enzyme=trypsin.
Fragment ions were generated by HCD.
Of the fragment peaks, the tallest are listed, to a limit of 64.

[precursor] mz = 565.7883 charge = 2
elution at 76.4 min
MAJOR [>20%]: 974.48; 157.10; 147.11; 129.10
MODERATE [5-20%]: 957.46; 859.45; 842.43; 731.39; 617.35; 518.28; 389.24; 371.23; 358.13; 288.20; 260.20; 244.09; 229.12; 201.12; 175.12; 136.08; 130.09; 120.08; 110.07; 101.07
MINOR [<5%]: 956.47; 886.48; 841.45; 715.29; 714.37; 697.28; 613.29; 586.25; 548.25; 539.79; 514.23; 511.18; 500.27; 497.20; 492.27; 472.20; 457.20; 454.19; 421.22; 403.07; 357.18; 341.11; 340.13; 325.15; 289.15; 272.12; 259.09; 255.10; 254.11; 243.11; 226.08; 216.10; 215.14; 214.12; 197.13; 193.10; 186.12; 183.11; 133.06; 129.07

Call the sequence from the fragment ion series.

The precursor has m/z 565.7883 and charge 2+, which gives a neutral mass of 1129.562 Da.

Reading the y ions from the C-terminus, with water plus a proton (19.018) as the start:
y1 147.11: +128.09 = K
y2 260.20: +113.09 = L/I
y3 389.24: +129.04 = E
y4 518.28: +129.04 = E
y5 617.35: +99.07 = V
y6 731.39: +114.04 = N
y7 859.45: +128.06 = Q
y8 974.48: +115.03 = D
The last y ion falls 156.09 short of MH+, which corresponds to maybe R, or G + V; order not shown

Here is the b series, read from the N-terminus and starting from a proton (1.007):
b ion 157.10: +156.09 = maybe R, or G + V; order not shown
b ion 272.12: +115.02 = D
b ion 514.23: +242.11 = maybe E + L/I, or N + Q; order not shown
b ion 613.29: +99.06 = V

From these steps alone: [156.09]DQNVEELK. Each L may be isoleucine.

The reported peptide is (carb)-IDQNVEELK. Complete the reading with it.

(carb)-I accounts for the 156.09 gap (calc. 156.090).
The peptide's calculated mass is 1129.562 Da.

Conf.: 0.99
Matched peaks: a1 (129.10), y8 (974.48), b1 (157.10), y1 (147.11), y6 (731.39), y4 (518.28), y1-NH3 (130.09), y2 (260.20), y7-NH3 (842.43), int(VE) (229.12), y7 (859.45), y5 (617.35), int(DQ) (244.09), int(DQN) (358.13), y8-NH3 (957.46), y3-H2O (371.23), y3 (389.24), int(VE-CO) (201.12), Q immonium (101.07), b2 (272.12), int(EE) (259.09), y4-H2O (500.27), int(NVEE) (472.20), y8-H2O (956.47), y7-H2O²⁺ (421.22), int(NV-CO) (186.12), b5 (613.29), int(DQNV) (457.20), int(QN) (243.11), y6-NH3 (714.37), int(NV) (214.12), b2-H2O (254.11), int(DQ-CO) (216.10), b4-NH3 (497.20), b4 (514.23), y7-H2O (841.45)